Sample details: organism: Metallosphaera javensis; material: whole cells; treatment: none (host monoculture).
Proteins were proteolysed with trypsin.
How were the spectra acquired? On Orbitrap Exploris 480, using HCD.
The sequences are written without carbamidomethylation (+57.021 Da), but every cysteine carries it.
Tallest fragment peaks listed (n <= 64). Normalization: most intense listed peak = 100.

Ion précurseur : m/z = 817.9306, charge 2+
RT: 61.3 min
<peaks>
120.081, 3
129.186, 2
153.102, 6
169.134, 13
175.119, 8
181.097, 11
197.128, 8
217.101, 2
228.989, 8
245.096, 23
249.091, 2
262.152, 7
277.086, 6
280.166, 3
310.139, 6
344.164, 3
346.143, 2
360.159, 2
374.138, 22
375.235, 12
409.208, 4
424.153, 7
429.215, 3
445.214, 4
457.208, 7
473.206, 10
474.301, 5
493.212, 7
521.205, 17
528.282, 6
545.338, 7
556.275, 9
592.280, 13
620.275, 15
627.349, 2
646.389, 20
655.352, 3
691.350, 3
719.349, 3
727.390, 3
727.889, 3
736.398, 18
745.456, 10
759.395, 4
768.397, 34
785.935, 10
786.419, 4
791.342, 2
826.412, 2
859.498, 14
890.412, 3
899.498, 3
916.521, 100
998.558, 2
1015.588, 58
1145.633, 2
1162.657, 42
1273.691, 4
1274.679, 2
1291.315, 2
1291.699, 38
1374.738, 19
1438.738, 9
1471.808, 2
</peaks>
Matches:
1) VPM[+15.9949]EFVGNVTAVLSR, probability 99%
Modifications: oxidation on M3; Monoisotopic mass: 1633.8498 Da; Error: -1.9 ppm; Explained intensity: 88%; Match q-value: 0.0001
Marked peaks:
<peaks>
120.081, 3 [F immonium]
129.186, 2 [unknown]
153.102, 6 [unknown]
169.134, 13 [a2]
175.119, 8 [y1]
181.097, 11 [unknown]
197.128, 8 [b2]
217.101, 2 [int. PM[+15.9949]-CO]
228.989, 8 [unknown]
245.096, 23 [int. PM[+15.9949]]
249.091, 2 [int. M[+15.9949]E-CO]
262.152, 7 [y2]
277.086, 6 [int. M[+15.9949]E]
280.166, 3 [b3-CH4SO]
310.139, 6 [unknown]
344.164, 3 [b3]
346.143, 2 [unknown]
360.159, 2 [unknown]
374.138, 22 [int. PM[+15.9949]E]
375.235, 12 [y3]
409.208, 4 [b4-CH4SO]
424.153, 7 [int. M[+15.9949]EF]
429.215, 3 [unknown]
445.214, 4 [a4]
457.208, 7 [unknown]
473.206, 10 [b4]
474.301, 5 [y4]
493.212, 7 [unknown]
521.205, 17 [int. PM[+15.9949]EF]
528.282, 6 [unknown]
545.338, 7 [y5]
556.275, 9 [b5-CH4SO]
592.280, 13 [a5]
620.275, 15 [b5]
627.349, 2 [unknown]
646.389, 20 [y6]
655.352, 3 [unknown]
691.350, 3 [a6]
719.349, 3 [b6]
727.390, 3 [unknown]
727.889, 3 [unknown]
736.398, 18 [y14-CH4SO 2+]
745.456, 10 [y7]
759.395, 4 [y14-H2O 2+]
768.397, 34 [y14 2+]
785.935, 10 [parent-CH4SO 2+]
786.419, 4 [unknown]
791.342, 2 [unknown]
826.412, 2 [b8-CH4SO]
859.498, 14 [y8]
890.412, 3 [b8]
899.498, 3 [y9-NH3]
916.521, 100 [y9]
998.558, 2 [y10-NH3]
1015.588, 58 [y10]
1145.633, 2 [y11-NH3]
1162.657, 42 [y11]
1273.691, 4 [y12-H2O]
1274.679, 2 [y12-NH3]
1291.315, 2 [unknown]
1291.699, 38 [y12]
1374.738, 19 [y13-CH4SO]
1438.738, 9 [y13]
1471.808, 2 [unknown]
</peaks>